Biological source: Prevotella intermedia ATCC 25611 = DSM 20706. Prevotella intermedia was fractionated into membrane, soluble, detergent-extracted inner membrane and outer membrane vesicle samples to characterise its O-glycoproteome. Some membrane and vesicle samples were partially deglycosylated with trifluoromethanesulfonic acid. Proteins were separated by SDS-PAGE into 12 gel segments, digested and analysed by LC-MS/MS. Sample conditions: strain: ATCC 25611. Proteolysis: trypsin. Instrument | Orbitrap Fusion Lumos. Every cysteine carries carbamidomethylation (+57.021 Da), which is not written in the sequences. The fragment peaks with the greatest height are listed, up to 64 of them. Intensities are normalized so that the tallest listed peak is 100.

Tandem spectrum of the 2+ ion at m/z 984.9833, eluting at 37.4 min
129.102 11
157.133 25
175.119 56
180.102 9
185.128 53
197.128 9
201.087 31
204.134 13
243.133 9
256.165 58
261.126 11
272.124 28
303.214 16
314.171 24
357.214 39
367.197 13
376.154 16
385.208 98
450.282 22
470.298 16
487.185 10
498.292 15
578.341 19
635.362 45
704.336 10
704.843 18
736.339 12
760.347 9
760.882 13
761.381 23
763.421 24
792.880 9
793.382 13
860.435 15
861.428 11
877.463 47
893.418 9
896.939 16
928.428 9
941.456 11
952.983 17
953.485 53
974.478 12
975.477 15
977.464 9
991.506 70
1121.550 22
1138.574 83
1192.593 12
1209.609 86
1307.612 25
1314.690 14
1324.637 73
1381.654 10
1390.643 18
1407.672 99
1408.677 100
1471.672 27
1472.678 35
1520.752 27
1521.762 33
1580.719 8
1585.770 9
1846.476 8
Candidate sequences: {"LAAEIM(ox)DAFNNQGGAFKR": "99%"}
Elemental formula: C85H133N25O27S | Calculated monoisotopic mass: 1967.9523 Da | Backbone bonds with an ion: 15 of 17 | Measured neutral mass: 1967.952 Da | Order not fixed by the main ion series: L1-A2, G14-A15
Peak annotations:
129.102 11 n/a
157.133 25 a2
175.119 56 y1
180.102 9 n/a
185.128 53 b2
197.128 9 n/a
201.087 31 int(AE)
204.134 13 n/a
243.133 9 int(EI)
256.165 58 b3
261.126 11 int(IM(ox))
272.124 28 int(AAE)
303.214 16 y2
314.171 24 int(AEI)
357.214 39 a4
367.197 13 b4-H2O
376.154 16 int(IM(ox)D)
385.208 98 b4
450.282 22 y3
470.298 16 a5
487.185 10 n/a
498.292 15 b5
578.341 19 y5
635.362 45 y6
704.336 10 y13-CH4SO 2+
704.843 18 n/a
736.339 12 y13 2+
760.347 9 b7
760.882 13 y14-CH4SO 2+
761.381 23 y14-CH4SO 2+ iso1
763.421 24 y7
792.880 9 y14 2+
793.382 13 y14 2+ iso1
860.435 15 y8-NH3
861.428 11 n/a
877.463 47 y8
893.418 9 n/a
896.939 16 n/a
928.428 9 n/a
941.456 11 n/a
952.983 17 prec-CH4SO 2+
953.485 53 n/a
974.478 12 y9-NH3
975.477 15 n/a
977.464 9 n/a
991.506 70 y9
1121.550 22 y10-NH3
1138.574 83 y10
1192.593 12 y11-NH3
1209.609 86 y11
1307.612 25 y12-NH3
1314.690 14 n/a
1324.637 73 y12
1381.654 10 n/a
1390.643 18 n/a
1407.672 99 y13-CH4SO
1408.677 100 y13-CH4SO iso1
1471.672 27 y13
1472.678 35 y13 iso1
1520.752 27 y14-CH4SO
1521.762 33 y14-CH4SO iso1
1580.719 8 n/a
1585.770 9 n/a
1846.476 8 n/a